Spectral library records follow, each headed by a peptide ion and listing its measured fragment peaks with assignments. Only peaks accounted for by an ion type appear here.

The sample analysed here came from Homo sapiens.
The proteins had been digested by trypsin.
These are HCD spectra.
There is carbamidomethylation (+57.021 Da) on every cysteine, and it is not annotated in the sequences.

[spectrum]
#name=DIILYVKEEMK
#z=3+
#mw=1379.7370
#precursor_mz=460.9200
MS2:
1. 129.1030  5 y_1-H2O
2. 130.0865  2 y_1-NH3
3. 136.0762  10 immonium Y
4. 147.1129  4 y_1
5. 199.1812  23 int. II-CO
6. 201.1239  100 a_2
7. 227.1759  13 int. II
8. 229.1184  12 b_2
9. 249.1605  9 int. LY-CO
10. 277.1560  4 int. LY
11. 278.1541  11 y_2
12. 389.1864  3 y_3-H2O
13. 390.2401  5 int. ILY
14. 463.7378  20 y_7++
15. 518.2346  4 y_4-H2O
16. 520.2806  25 y_8++
17. 536.2399  4 y_4
18. 576.8234  19 y_9++
19. 664.3320  14 y_5
20. 763.4082  17 y_6
21. 926.4631  36 y_7
22. 1039.5571  8 y_8
Certainty: very strong